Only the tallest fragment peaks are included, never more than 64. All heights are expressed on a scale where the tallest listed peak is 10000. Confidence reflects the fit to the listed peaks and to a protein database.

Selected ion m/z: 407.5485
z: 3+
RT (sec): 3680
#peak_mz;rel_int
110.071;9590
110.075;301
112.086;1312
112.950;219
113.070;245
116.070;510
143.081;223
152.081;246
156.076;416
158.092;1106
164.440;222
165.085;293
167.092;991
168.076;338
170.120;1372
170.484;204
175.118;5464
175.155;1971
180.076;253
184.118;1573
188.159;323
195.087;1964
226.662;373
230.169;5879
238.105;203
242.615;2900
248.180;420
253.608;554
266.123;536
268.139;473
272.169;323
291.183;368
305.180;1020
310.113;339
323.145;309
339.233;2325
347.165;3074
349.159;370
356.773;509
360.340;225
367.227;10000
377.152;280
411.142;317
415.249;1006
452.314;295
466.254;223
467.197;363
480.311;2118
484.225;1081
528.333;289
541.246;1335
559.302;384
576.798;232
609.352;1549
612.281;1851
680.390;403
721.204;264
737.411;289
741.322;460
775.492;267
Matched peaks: 175.118 [y1], 347.165 [y3], 484.225 [y4], 242.615 [y4^2+], 541.246 [y5], 612.281 [y6], 741.322 [y7], 367.227 [b1], 184.118 [b1^2+], 480.311 [b2], 609.352 [b3], 305.180 [b3^2+], 680.390 [b4], 737.411 [b5], 466.254 [b7^2+], 158.092 [y1-NH3], 467.197 [y4-NH3], 339.233 [a1], 452.314 [a2], 167.092 [int(GH-CO)], 195.087 [int(GH)], 266.123 [int(AGH)], 310.113 [int(HGD)], 323.145 [int(AGHG)], 110.071 [Imm-H], 112.086 [Imm-R-NH3], 230.169 [tag ion]
Potential peptides:
1. (+229.16)-HIEAGHGDR (confident)
PTMs: a TMT 6/10/11-plex tag on the N-terminus | Chemical formula: C48[13C]4H82N17[15N]O16 | Theoretical neutral mass: 1219.6261 Da | Mass error: -2.0 ppm | Explained intensity: 81%

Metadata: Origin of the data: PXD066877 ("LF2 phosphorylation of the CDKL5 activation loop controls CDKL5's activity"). Derived from Chlamydomonas reinhardtii. Recorded for this sample: method: TMT 6-plex, Q Exactive Plus. Proteins were cut into peptides with trypsin. Peptides were fragmented with HCD.